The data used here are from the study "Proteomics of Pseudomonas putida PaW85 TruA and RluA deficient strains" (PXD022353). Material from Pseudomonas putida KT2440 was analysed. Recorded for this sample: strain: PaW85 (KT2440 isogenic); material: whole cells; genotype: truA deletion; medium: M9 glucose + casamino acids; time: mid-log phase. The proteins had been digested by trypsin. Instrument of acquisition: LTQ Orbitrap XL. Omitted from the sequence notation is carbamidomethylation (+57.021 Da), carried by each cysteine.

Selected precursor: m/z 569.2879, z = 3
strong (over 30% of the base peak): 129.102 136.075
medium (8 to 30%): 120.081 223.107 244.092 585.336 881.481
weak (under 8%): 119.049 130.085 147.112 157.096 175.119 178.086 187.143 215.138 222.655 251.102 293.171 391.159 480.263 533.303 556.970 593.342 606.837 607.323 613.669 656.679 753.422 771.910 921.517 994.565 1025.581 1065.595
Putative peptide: YSDQFALGAHLDLQK
Assignment confidence: high
Mods: none
Theoretical neutral mass: 1704.8471 Da
Error: -3.1 ppm
Intensity explained: 75%
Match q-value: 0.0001
Protein match: Carbohydrate-selective porin (oprB-I, Q88P34)
Taxon: Pseudomonas putida
Neutral mass: 1704.842 Da
Residues whose order the peaks leave open: Y1-S2, D3-Q4, G8-A9, H10-Q14
Ions assigned:
imm(F): 120.08
y1-H2O: 129.10
y1-NH3: 130.09
imm(Y): 136.08
y1: 147.11
a2: 223.11
int(DQ): 244.09
b2: 251.10
int(DQF): 391.16
y10(2+): 533.30
y11(2+): 606.84
y6: 753.42
y8: 881.48
y9: 994.57
y10: 1065.60